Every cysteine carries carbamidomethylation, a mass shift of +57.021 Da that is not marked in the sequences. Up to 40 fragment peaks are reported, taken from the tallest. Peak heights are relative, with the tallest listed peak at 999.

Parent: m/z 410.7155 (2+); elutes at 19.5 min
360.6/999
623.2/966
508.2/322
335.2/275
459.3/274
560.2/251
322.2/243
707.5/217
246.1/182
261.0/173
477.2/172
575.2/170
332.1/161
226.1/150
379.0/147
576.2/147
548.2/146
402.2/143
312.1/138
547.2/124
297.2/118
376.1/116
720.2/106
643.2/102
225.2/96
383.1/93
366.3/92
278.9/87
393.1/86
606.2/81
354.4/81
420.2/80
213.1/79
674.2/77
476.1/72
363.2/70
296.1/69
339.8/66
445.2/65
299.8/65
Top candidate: LM[+15.9949]DIANK - 90%
Formula: C34H61N9O12S
Theoretical neutral mass: 819.4160 Da
Bonds covered: 3 of 6
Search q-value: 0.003
Protein: HTH-type transcriptional regulator TnrA (tnrA, Q45666)
Position in protein: 59-65
Marked peaks: y3 = 332.1 | y4 = 445.2 | b3 = 376.1 | b6 = 674.2 | b2 or y2 = 261.0 | y5 or b5 = 560.2

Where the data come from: The sample is from Bacillus subtilis subsp. subtilis NCIB 3610 = ATCC 6051 = DSM 10. Sample details: strain: NCIB 3610; material: pellicle biofilm cells; time: 28 h. Proteins were proteolysed with trypsin. Fragmented by HCD. Fragment m/z values are accurate only to about 0.5.